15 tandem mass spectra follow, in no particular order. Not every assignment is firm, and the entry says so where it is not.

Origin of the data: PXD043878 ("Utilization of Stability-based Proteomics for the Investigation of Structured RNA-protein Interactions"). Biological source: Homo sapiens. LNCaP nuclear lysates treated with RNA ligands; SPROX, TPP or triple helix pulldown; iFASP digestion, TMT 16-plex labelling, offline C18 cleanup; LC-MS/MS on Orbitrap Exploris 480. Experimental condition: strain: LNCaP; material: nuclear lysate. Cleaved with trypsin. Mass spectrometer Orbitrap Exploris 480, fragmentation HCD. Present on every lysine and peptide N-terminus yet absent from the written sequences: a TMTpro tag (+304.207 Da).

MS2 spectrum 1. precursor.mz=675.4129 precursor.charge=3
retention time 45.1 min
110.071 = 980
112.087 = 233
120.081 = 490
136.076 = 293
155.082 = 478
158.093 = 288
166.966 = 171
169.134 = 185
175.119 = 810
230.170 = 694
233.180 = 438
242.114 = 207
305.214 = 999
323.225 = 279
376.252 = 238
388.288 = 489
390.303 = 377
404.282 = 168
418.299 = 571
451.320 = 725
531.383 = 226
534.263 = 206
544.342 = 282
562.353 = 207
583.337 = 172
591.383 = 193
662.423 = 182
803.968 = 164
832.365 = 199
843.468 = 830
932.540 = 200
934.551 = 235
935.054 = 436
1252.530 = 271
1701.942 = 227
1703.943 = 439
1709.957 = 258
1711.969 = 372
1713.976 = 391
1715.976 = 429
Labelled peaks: 175.12 is y(1) +R | 534.26 is y(6) | 843.47 is y(9) +PVL | 803.97 is y(13)++ | 418.30 is b(1) +I | 531.38 is b(2) +L | 662.42 is b(3) +M | 591.38 is b(5)++ +SK | 158.09 is y(1)-NH3 | 390.30 is a(1) | 112.09 is imm R-NH3 | 305.21 is tag ion
Best hit: ILMSKPVLSGGTGR (0.90)
Modifications: only the fixed ones; Precursor mass error: +2.9 ppm; Source protein: MYND-type zinc finger-containing chromatin reader ZMYND8 (ZMYND8, Q9ULU4); Neutral mass: 2023.217 Da

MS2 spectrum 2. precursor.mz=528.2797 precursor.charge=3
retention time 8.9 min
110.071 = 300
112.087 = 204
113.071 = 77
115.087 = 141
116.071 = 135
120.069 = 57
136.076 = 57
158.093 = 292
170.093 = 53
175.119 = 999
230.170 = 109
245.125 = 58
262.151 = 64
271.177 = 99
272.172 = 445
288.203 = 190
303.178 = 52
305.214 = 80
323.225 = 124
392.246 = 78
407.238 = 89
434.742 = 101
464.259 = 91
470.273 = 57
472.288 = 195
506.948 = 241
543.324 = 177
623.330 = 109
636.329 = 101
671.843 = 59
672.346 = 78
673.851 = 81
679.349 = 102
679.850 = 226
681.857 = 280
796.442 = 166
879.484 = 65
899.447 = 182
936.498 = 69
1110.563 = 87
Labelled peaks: 175.12 is y(1) +R | 262.15 is y(2) +S | 472.29 is y(4) +PL | 543.32 is y(5) +A | 407.24 is y(8)++ +GGR | 392.25 is b(1) +S | 623.33 is b(4) +SSG | 158.09 is y(1)-NH3 | 245.13 is y(2)-NH3 | 796.44 is y(8)-NH3 | 506.95 is prec-CH4SO+++ | 112.09 is imm R-NH3 | 305.21 is tag ion
Best hit: SSSGM[Oxidation]GGRAPLSR (0.99)
Modifications: oxidation on M5; Precursor mass error: -2.8 ppm; Source protein: RNA binding motif protein, X-linked-like-1 (RBMXL1, Q96E39); Neutral mass: 1581.817 Da

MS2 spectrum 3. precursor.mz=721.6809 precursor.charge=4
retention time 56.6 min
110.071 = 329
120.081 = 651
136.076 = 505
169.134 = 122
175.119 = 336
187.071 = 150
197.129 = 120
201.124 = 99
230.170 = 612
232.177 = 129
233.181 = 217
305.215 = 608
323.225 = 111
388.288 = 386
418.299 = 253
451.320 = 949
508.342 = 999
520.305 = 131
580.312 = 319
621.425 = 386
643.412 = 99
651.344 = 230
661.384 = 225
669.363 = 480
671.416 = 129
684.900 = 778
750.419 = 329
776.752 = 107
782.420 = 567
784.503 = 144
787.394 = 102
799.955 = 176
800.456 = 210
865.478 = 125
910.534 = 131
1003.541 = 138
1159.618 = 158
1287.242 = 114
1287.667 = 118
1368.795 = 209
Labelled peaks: 451.32 is y(1) +K | 643.41 is y(6)++ | 418.30 is b(1) +L | 1368.80 is b(11) | 684.90 is b(11)++ | 750.42 is b(12)++ +M | 799.96 is b(13)++ +V | 865.48 is b(14)++ +M | 671.42 is b(3)-NH3 | 784.50 is b(4)-NH3 | 305.22 is tag ion | 800.46 is b(13)++ 13C
Best hit: LNRLPAAGVGDMVMATVKK (0.90)
Modifications: only the fixed ones; Precursor mass error: -2.6 ppm; Source protein: Large ribosomal subunit protein uL14 (RPL23, P62829); Neutral mass: 2882.694 Da

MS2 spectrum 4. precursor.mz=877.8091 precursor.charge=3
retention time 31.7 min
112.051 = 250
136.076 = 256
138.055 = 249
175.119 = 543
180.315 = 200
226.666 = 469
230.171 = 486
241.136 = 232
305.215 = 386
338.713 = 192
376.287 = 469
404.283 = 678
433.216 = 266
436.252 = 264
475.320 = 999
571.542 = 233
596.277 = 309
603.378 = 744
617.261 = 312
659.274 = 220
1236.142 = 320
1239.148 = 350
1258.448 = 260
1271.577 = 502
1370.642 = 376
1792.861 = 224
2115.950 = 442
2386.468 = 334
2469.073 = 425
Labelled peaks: 175.12 is y(1) +R | 433.22 is y(5) | 596.28 is y(6) +Y | 1271.58 is y(11) | 1370.64 is y(12) +V | 404.28 is b(1) +V | 475.32 is b(2) +A | 603.38 is b(3) +Q | 376.29 is a(1) | 136.08 is imm Y | 305.22 is tag ion
Best hit: VAQPKEVYQQQQYGSGGR (0.90)
Modifications: only the fixed ones; Precursor mass error: -0.3 ppm; Source protein: Heterogeneous nuclear ribonucleoprotein A/B (HNRNPAB, Q99729); Neutral mass: 2630.405 Da

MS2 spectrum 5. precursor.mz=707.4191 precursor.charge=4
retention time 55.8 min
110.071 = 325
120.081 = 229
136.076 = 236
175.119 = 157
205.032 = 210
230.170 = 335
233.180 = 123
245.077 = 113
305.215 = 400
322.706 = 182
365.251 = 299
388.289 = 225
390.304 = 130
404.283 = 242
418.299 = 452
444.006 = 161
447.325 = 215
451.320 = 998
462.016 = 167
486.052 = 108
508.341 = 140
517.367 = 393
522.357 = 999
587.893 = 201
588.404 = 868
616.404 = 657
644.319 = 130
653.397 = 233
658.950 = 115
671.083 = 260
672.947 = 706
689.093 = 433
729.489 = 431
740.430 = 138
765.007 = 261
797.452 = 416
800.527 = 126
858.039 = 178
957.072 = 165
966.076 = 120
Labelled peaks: 451.32 is y(1) +K | 522.36 is y(2) +A | 653.40 is y(3) +M | 740.43 is y(4) +S | 797.45 is y(5) +G | 418.30 is b(1) +I | 517.37 is b(2) +V | 588.40 is b(3) +A | 587.89 is b(6)++ +PGK | 616.40 is b(7)++ +G | 672.95 is b(8)++ +I | 729.49 is b(9)++ +L | 765.01 is b(10)++ +A | 800.53 is b(11)++ +A | 858.04 is b(12)++ +D | 966.08 is b(14)++ +ES | 957.07 is b(14)-H2O++ | 390.30 is a(1) | 245.08 is internal-DE | 305.22 is tag ion
Best hit: IVAPGKGILAADESVGSMAK (0.99)
Modifications: only the fixed ones; Precursor mass error: -1.2 ppm; Source protein: Fructose-bisphosphate aldolase C (ALDOC, P09972); Neutral mass: 2825.647 Da

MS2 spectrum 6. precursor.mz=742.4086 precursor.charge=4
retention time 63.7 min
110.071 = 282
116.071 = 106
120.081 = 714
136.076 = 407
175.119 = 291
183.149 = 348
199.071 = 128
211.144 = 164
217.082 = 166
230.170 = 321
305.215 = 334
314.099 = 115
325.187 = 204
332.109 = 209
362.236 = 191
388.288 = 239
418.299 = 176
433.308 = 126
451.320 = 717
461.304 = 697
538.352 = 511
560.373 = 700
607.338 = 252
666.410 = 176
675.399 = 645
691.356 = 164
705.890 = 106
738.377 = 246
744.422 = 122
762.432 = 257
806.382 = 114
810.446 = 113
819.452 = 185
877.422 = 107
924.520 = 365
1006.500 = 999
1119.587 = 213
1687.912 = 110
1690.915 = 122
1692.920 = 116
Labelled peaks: 451.32 is y(1) +K | 538.35 is y(2) +S | 666.41 is y(3) +Q | 705.89 is y(9)++ | 819.45 is y(11)++ +NI | 924.52 is y(13)++ +PL | 362.24 is b(1) +G | 461.30 is b(2) +V | 560.37 is b(3) +V | 675.40 is b(4) +D | 762.43 is b(5) +S | 1006.50 is b(7) +ED | 1119.59 is b(8) +L | 810.45 is y(11)-H2O++ | 744.42 is b(5)-H2O | 433.31 is a(2) | 183.15 is internal-LP-CO | 199.07 is internal-SE-H2O | 211.14 is internal-LP | 217.08 is internal-SE | 314.10 is internal-DSE-H2O | 325.19 is internal-PLN | 332.11 is internal-DSE | 305.22 is tag ion
Best hit: GVVDSEDLPLNISREMLQQSK (0.99)
Modifications: only the fixed ones; Precursor mass error: +0.4 ppm; Neutral mass: 2965.605 Da

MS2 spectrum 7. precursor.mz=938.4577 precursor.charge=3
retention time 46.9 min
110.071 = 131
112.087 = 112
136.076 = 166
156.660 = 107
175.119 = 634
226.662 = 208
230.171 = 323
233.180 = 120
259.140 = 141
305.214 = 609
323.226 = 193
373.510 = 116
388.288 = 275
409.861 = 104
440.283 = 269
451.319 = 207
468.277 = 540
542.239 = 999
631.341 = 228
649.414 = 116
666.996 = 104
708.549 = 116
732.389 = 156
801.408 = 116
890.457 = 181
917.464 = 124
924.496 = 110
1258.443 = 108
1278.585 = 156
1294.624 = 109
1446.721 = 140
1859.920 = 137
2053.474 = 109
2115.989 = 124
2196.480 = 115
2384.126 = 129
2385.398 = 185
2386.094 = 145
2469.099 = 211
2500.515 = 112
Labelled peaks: 175.12 is y(1) +R | 542.24 is y(4) +YCT | 468.28 is b(1) +Y | 631.34 is b(2) +Y | 732.39 is b(3) +T | 890.46 is b(5) +SA | 1278.59 is b(9) | 259.14 is y(2)-NH3 | 1859.92 is y(14)-CH4SO | 801.41 is b(4)-H2O | 440.28 is a(1) | 112.09 is imm R-NH3 | 136.08 is imm Y | 305.21 is tag ion
Best hit: YYTSASGDEM[Oxidation]VSLKDYCTR (0.90)
Modifications: oxidation on M10; Precursor mass error: -1.1 ppm; Source protein: Heat shock protein HSP 90-alpha (HSP90AA1, P07900); Neutral mass: 2812.351 Da

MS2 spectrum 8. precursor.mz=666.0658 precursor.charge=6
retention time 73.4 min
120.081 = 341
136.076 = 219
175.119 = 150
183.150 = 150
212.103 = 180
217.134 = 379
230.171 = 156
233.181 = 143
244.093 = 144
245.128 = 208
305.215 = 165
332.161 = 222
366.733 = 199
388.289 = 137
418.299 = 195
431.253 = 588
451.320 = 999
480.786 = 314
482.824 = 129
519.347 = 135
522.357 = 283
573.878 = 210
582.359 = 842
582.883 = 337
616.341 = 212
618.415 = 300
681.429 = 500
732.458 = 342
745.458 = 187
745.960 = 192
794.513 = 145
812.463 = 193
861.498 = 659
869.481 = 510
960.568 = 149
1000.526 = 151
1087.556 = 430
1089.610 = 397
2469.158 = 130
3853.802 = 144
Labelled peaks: 451.32 is y(1) +K | 522.36 is y(2) +A | 482.82 is b(4)++ | 582.88 is b(6)++ +VT | 745.46 is b(9)++ +PPM | 573.88 is b(6)-H2O++ | 212.10 is internal-PGG | 305.22 is tag ion | 745.96 is b(9)++ 13C
Best hit: VGKAVTPPMPLLTPATPGGLPPAAAVAAAAATAK (0.60)
Neutral mass: 3990.351 Da

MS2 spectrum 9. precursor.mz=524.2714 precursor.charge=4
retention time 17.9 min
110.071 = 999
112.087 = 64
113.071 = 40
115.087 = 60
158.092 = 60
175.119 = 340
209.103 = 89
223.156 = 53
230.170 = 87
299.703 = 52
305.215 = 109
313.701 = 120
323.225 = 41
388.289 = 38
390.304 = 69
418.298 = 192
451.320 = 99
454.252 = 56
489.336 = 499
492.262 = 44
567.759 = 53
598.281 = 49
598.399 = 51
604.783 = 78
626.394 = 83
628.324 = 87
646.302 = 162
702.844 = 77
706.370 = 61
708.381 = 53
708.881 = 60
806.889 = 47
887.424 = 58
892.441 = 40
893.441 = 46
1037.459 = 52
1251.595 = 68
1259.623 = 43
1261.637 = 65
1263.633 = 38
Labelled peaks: 175.12 is y(1) +R | 454.25 is y(4) +HAA | 604.78 is y(11)++ | 418.30 is b(1) +I | 489.34 is b(2) +A | 626.39 is b(3) +H | 313.70 is b(3)++ | 158.09 is y(1)-NH3 | 1037.46 is y(9)-NH3 | 567.76 is y(10)-NH3++ | 390.30 is a(1) | 598.40 is a(3) | 209.10 is internal-AH | 110.07 is imm H | 112.09 is imm R-NH3 | 305.22 is tag ion
Best hit: IAHIM[Oxidation]GPPDRCEHAAR (0.90)
Modifications: oxidation on M5; Precursor mass error: -0.9 ppm; Source protein: Far upstream element-binding protein 2 (KHSRP, Q92945); Neutral mass: 2093.056 Da

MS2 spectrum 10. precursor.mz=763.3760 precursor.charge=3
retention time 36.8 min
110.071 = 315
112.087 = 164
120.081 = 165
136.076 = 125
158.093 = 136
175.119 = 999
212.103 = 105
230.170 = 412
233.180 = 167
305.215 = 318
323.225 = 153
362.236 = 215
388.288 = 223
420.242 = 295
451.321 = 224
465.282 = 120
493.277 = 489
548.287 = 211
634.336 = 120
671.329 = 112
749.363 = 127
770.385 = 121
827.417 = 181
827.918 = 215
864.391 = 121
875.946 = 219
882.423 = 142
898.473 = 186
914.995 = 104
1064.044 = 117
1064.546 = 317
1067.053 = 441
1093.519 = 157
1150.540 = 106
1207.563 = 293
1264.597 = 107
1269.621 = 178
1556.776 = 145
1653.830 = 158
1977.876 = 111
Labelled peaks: 175.12 is y(1) +R | 548.29 is y(4) +LME | 770.39 is y(10)++ | 420.24 is b(1) +D | 634.34 is b(3) +VD | 749.36 is b(4) +D | 864.39 is b(5) +D | 158.09 is y(1)-NH3 | 112.09 is imm R-NH3 | 305.22 is tag ion
Best hit: DVDDDGEEKELMER (0.90)
Modifications: only the fixed ones; Precursor mass error: -3.2 ppm; Source protein: ATP-binding cassette sub-family F member 1 (ABCF1, Q8NE71); Neutral mass: 2287.106 Da

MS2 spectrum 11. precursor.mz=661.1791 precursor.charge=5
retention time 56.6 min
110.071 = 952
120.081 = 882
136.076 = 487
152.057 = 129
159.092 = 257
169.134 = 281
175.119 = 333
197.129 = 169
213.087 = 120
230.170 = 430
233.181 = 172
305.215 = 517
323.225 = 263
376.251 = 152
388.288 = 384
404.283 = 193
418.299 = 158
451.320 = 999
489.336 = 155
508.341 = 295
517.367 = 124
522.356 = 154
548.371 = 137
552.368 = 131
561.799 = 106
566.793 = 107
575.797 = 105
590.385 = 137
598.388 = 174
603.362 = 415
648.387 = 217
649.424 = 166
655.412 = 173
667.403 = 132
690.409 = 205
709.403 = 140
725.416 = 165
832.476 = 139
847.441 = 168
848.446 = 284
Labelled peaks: 451.32 is y(1) +K | 598.39 is y(2) +F | 690.41 is b(7)-H2O++ | 110.07 is imm H | 120.08 is imm F | 136.08 is imm Y | 305.22 is tag ion
Best hit: M[Oxidation]GKIDIDYQKLHDAFFK (0.60)
Neutral mass: 3300.859 Da

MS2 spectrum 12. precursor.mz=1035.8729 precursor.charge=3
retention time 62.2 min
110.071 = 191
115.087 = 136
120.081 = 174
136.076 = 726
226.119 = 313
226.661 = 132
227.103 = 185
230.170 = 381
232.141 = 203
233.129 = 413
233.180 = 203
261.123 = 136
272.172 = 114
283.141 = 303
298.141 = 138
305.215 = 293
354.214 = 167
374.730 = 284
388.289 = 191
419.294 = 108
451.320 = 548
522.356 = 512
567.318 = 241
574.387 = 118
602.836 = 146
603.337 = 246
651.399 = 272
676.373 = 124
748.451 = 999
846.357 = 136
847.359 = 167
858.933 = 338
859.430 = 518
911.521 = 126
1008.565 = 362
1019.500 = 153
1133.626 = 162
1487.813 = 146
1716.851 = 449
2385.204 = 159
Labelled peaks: 451.32 is y(1) +K | 522.36 is y(2) +A | 651.40 is y(3) +E | 748.45 is y(4) +P | 374.73 is y(4)++ | 911.52 is y(5) +Y | 1008.57 is y(6) +P | 1133.63 is b(7) | 567.32 is b(7)++ | 602.84 is b(8)++ +A | 676.37 is b(9)++ +F | 1716.85 is b(12) +YSD | 858.93 is b(12)++ | 226.12 is internal-PQ | 227.10 is internal-PE | 233.13 is internal-PY-CO | 261.12 is internal-PY | 283.14 is internal-PQG | 298.14 is internal-PEA | 120.08 is imm F | 136.08 is imm Y | 305.22 is tag ion | 859.43 is b(12)++ 13C
Best hit: RGPFELEAFYSDPQGVPYPEAK (0.90)
Modifications: only the fixed ones; Precursor mass error: -4.4 ppm; Source protein: Heat shock protein 105 kDa (HSPH1, Q92598); Neutral mass: 3104.597 Da

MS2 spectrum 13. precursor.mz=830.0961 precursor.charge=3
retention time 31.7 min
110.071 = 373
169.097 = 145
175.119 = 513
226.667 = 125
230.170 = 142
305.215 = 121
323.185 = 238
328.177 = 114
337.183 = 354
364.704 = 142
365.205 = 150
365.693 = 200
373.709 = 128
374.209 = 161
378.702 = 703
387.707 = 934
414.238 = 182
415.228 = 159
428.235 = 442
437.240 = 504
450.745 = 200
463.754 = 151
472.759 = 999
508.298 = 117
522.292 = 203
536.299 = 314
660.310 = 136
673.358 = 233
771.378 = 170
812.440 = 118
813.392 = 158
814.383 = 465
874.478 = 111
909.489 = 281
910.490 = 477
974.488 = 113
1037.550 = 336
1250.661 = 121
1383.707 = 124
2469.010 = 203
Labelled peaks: 175.12 is y(1) +R | 536.30 is b(3) +SGS | 673.36 is b(4) +H | 337.18 is b(4)++ | 387.71 is b(5)++ +T | 437.24 is b(6)++ +V | 472.76 is b(7)++ +A | 522.29 is b(8)++ +V | 660.31 is y(6)-NH3 | 812.44 is y(9)-CH4SO | 909.49 is y(10)-CH4SO | 1037.55 is y(12)-CH4SO | 1250.66 is y(14)-CH4SO | 328.18 is b(4)-H2O++ | 378.70 is b(5)-H2O++ | 428.24 is b(6)-H2O++ | 463.75 is b(7)-H2O++ | 169.10 is internal-AP | 110.07 is imm H | 305.22 is tag ion
Best hit: SGSHTVAVMNVGAPAAGM[Oxidation]NAAVR (0.70); alternatively SGSHTVAVM[Oxidation]NVGAPAAGMNAAVR (0.20)
Source protein: ATP-dependent 6-phosphofructokinase, muscle type (PFKM, P08237); Neutral mass: 2487.266 Da

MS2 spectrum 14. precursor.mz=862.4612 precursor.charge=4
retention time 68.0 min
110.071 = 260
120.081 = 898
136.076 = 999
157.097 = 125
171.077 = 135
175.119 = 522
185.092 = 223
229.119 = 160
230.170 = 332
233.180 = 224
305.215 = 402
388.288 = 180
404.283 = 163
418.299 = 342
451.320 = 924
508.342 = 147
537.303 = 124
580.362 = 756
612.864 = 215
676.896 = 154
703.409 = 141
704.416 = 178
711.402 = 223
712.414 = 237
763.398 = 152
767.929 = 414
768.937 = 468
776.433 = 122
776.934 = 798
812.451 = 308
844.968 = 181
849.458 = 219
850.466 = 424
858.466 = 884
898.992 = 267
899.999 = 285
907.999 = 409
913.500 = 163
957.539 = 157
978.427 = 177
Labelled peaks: 451.32 is y(1) +K | 580.36 is y(2) +E | 711.40 is y(3) +M | 812.45 is y(4) +T | 913.50 is y(5) +T | 418.30 is b(1) +I | 612.86 is b(5)++ | 676.90 is b(7)++ +AG | 712.41 is b(8)++ +A | 776.93 is b(9)++ +E | 858.47 is b(10)++ +Y | 908.00 is b(11)++ +V | 957.54 is b(12)++ +V | 703.41 is b(8)-H2O++ | 767.93 is b(9)-H2O++ | 849.46 is b(10)-H2O++ | 898.99 is b(11)-H2O++ | 157.10 is internal-GV | 229.12 is internal-VE | 120.08 is imm F | 136.08 is imm Y | 305.22 is tag ion
Best hit: IKW[Oxidation]GDAGAEYVVESTGVFTTMEK (0.99)
Modifications: oxidation on W3; Precursor mass error: -3.0 ppm; Source protein: Glyceraldehyde-3-phosphate dehydrogenase (GAPDH, P04406); Neutral mass: 3445.816 Da

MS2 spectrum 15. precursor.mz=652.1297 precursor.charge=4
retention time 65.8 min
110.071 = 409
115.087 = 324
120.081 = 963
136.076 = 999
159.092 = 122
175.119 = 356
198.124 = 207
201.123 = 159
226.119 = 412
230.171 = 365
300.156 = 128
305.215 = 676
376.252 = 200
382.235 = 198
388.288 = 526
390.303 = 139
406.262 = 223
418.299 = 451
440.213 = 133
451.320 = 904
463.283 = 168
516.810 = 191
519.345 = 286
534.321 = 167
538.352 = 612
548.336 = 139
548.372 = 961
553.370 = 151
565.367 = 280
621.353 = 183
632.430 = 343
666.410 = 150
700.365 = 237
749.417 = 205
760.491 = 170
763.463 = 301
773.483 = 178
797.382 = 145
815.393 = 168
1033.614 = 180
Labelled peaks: 451.32 is y(1) +K | 548.37 is y(2) +P | 773.48 is y(4) +PQ | 406.26 is b(1) +T | 519.35 is b(2) +I | 632.43 is b(3) +L | 760.49 is b(4) +Q | 305.22 is tag ion
Best hit: TILQGSSEGTGLSALLPQPK (0.90)
Modifications: only the fixed ones; Precursor mass error: -3.3 ppm; Source protein: Proline-rich protein PRCC (PRCC, Q92733); Neutral mass: 2604.490 Da